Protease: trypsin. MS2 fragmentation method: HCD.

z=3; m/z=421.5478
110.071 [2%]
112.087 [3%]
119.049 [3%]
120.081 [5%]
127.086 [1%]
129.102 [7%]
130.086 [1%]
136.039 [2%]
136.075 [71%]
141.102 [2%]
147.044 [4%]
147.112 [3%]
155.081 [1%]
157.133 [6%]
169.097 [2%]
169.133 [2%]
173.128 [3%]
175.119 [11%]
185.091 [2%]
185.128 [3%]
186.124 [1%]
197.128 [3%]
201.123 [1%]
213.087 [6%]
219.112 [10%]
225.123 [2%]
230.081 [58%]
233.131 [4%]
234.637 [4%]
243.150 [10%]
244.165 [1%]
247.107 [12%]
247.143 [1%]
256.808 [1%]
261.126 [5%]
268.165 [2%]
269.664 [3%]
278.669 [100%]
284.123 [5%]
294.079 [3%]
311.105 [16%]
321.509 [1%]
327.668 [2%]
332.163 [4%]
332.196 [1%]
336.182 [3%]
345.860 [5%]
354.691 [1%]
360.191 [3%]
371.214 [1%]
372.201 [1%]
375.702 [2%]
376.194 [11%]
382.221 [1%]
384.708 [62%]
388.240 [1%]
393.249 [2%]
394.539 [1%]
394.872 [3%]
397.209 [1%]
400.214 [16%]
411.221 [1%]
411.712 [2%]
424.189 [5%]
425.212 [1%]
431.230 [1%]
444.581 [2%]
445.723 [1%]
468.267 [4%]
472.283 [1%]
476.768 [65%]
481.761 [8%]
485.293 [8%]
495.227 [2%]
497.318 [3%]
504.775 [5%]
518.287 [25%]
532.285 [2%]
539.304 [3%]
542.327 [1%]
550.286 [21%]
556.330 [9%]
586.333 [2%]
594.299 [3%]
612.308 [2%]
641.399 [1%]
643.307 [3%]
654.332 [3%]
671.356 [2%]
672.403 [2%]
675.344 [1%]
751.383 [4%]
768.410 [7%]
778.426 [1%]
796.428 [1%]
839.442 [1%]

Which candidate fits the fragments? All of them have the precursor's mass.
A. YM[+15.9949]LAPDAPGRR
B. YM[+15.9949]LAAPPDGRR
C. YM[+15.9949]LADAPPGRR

Answer: A, YM[+15.9949]LAPDAPGRR. Match counts for b and y ions: 16 for A, 10 for B and 12 for C.

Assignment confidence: 0.99
Marked peaks: immonium R-NH3 = 112.087, internal PG-CO = 127.086, immonium Y = 136.075, internal AP-CO = 141.102, internal PG = 155.081, internal LA-CO = 157.133, internal AP = 169.097, y1 = 175.119, internal PD-CO = 185.091, internal LA = 185.128, internal PD = 213.087, internal M[+15.9949]L-CO = 233.131, y4-NH3 2+ = 234.637, y4 2+ = 243.150, b2-CH4SO = 247.107, internal M[+15.9949]L = 261.126, y5 2+ = 278.669, internal APD = 284.123, b2 = 311.105, y6-NH3 2+ = 327.668, internal M[+15.9949]LA = 332.163, y6 2+ = 336.182, b3-CH4SO = 360.191, y3-NH3 = 371.214, y7-H2O 2+ = 375.702, y7-NH3 2+ = 376.194, internal APGR = 382.221, y7 2+ = 384.708, y3 = 388.240, internal LAPD = 397.209, parent-CH4SO 3+ = 400.214, y8-H2O 2+ = 411.221, y8-NH3 2+ = 411.712, b3 = 424.189, b4-CH4SO = 431.230, y4-NH3 = 468.267, y9 2+ = 476.768, y4 = 485.293, b4 = 495.227, y10-CH4SO 2+ = 518.287, y5-NH3 = 539.304, y10 2+ = 550.286, y5 = 556.330, internal PDAPGR = 594.299, b6-CH4SO = 643.307, y6-NH3 = 654.332, y6 = 671.356, y7-NH3 = 751.383, y7 = 768.410, y8 = 839.442